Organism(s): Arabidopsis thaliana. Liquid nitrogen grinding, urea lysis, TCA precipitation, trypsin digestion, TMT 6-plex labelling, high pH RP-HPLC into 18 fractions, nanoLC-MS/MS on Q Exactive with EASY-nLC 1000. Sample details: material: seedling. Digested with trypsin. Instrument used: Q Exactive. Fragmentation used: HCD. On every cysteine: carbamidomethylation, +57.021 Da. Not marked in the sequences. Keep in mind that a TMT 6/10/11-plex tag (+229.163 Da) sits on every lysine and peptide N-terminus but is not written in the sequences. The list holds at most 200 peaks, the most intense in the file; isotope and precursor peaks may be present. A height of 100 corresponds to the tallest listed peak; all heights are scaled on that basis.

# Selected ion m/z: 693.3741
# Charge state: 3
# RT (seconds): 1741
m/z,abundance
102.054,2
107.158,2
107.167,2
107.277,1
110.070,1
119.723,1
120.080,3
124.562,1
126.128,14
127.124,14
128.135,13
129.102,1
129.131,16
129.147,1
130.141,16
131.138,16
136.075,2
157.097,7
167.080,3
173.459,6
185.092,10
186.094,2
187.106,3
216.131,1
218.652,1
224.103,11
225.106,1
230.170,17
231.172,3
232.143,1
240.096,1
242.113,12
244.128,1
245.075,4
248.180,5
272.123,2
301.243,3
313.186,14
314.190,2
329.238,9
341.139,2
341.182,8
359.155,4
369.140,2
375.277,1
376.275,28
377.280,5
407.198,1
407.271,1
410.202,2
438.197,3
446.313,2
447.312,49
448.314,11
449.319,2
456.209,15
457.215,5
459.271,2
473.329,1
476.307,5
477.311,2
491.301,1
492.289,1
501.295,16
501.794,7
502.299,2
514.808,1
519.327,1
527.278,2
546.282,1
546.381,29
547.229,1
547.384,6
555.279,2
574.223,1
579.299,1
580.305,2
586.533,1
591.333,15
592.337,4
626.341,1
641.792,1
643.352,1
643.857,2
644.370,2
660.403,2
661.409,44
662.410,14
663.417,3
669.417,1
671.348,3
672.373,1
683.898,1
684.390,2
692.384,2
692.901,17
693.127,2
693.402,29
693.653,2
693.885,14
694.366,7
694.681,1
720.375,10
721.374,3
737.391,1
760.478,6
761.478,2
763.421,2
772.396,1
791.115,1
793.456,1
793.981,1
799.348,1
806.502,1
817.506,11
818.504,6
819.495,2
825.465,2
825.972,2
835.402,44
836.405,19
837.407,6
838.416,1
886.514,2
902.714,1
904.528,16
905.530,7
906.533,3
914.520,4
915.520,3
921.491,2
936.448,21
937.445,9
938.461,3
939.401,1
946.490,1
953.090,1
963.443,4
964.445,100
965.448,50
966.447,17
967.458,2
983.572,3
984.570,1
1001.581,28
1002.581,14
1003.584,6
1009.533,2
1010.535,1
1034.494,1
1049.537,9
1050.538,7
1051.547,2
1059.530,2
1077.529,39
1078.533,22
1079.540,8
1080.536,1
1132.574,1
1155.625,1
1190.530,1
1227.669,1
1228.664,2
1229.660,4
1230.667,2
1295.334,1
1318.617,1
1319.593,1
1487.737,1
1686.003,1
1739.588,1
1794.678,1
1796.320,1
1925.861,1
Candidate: VFDEDEIPSGVDVAK
Confidence: high
PTMs: only the fixed ones; Chemical formula: C87[13C]8H150N18[15N]2O31; Mass error: +0.9 ppm; Explained intensity: 79%; Bonds covered: 13 of 14; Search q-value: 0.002; Source protein: Plastocyanin major isoform, chloroplastic (DRT112, P42699); Residues: 108-122; Neutral mass: 2077.100 Da; Specificity: one end was not made by the enzyme
Peak assignments:
| m/z | ion |
|---|---|
| 964.445 | b6 |
| 965.448 | b6 isotope |
| 447.312 | y2 |
| 661.409 | y4 |
| 835.402 | b5 |
| 1077.529 | b7 |
| 546.381 | y3 |
| 1001.581 | y8 |
| 376.275 | y1 |
| 1078.533 | b7 isotope |
| 936.448 | a6 |
| 836.405 | b5 isotope |
| 966.447 | b6 2nd isotope |
| 230.170 | whole tag |
| 129.131 | reporter ion |
| 130.141 | reporter ion |
| 131.138 | reporter ion |
| 501.295 | y8^2+ |
| 904.528 | y7 |
| 591.333 | b3 |
| 456.209 | int(PSGVD) |
| 662.410 | y4 isotope |
| 1002.581 | y8 isotope |
| 127.124 | reporter ion |
| 126.128 | reporter ion |
| 128.135 | reporter ion |
| 242.113 | int(PSG) |
| 448.314 | y2 isotope |
| 224.103 | int(PSG-18) |
| 185.092 | int(PS) |
| 720.375 | b4 |
| 937.445 | a6 isotope |
| 329.238 | b1 |
| 1049.537 | a7 |
| 341.182 | int(PSGV) |
| 1079.540 | b7 2nd isotope |
| 157.097 | int(GV) |
| 905.530 | y7 isotope |
| 501.794 | y8^2+ isotope |
| 1050.538 | a7 isotope |
| 547.384 | y3 isotope |
| 1003.584 | y8 2nd isotope |
| 760.478 | y5 |
| 837.407 | b5 2nd isotope |
| 457.215 | int(PSGVD) isotope |
| 377.280 | y1 isotope |
| 476.307 | b2 |
| 592.337 | b3 isotope |
| 359.155 | int(SGVD) |
| 245.075 | int(DE) |
| 167.080 | int(PS-18) |
| 301.243 | a1 |
| 983.572 | y8-18 |
| 721.374 | b4 isotope |
| 663.417 | y4 2nd isotope |
| 120.080 | Imm-F |
| 906.533 | y7 2nd isotope |
| 231.172 | whole tag isotope |
| 102.054 | Imm-E |
| 1051.547 | a7 2nd isotope |
| 502.299 | y8^2+ 2nd isotope |
| 272.123 | int(GVD) |
| 967.458 | b6 3rd isotope |
| 692.384 | a4 |
| 555.279 | int(PSGVDV) |
| 449.319 | y2 2nd isotope |
| 886.514 | y7-18 |
| 477.311 | b2 isotope |
| 186.094 | int(PS) isotope |
| 761.478 | y5 isotope |
| 225.106 | int(PSG-18) isotope |
| 129.102 | int(GV-28) |
| 244.128 | int(SGV) |
| 1080.536 | b7 3rd isotope |
| 838.416 | b5 3rd isotope |
| 492.289 | y8-18^2+ |
| 984.570 | y8-18 isotope |